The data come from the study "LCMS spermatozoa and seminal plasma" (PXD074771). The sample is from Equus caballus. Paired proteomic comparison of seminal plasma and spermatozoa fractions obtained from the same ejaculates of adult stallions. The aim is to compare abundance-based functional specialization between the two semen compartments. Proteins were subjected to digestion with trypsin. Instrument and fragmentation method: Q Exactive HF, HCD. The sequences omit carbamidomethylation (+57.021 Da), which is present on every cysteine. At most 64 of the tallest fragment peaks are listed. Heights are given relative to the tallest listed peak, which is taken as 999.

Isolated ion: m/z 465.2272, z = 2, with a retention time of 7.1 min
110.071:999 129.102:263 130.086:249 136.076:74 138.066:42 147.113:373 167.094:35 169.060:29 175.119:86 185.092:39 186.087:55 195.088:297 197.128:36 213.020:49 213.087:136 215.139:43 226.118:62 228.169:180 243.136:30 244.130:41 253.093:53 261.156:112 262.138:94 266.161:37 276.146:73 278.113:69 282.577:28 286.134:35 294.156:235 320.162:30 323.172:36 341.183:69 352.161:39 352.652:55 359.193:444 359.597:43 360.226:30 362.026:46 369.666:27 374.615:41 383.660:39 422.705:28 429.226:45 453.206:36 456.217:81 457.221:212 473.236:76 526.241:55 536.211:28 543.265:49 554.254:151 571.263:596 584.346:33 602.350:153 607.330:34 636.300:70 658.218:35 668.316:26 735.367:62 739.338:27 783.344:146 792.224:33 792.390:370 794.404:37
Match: HGVYNPDK
Confidence: 0.99
Other candidates: n/a
Mods: none; Calculated mass: 928.4403 Da; Intensity explained: 74%; Cleavages seen: 7 of 7; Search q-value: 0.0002; Source protein: Malate dehydrogenase (MDH2, F6TYW4); Residues: 158-165; Neutral mass: 928.440 Da
Peak annotations:
imm. H	110.071
y1-H2O	129.102
y1-NH3	130.086
imm. Y	136.076
y1	147.113
a2	167.094
int PD-CO	185.092
b2	195.088
int PD	213.087
y2-H2O	244.130
y2	262.138
a3	266.161
b3-H2O	276.146
int YN	278.113
b5++	286.134
b3	294.156
int GVY	320.162
y3-H2O	341.183
y3	359.193
b7-NH3++	383.660
a4	429.226
b4	457.221
y4	473.236
a5	543.265
b5	571.263
y5	636.300
b6	668.316
y6	735.367
b7	783.344
y7	792.390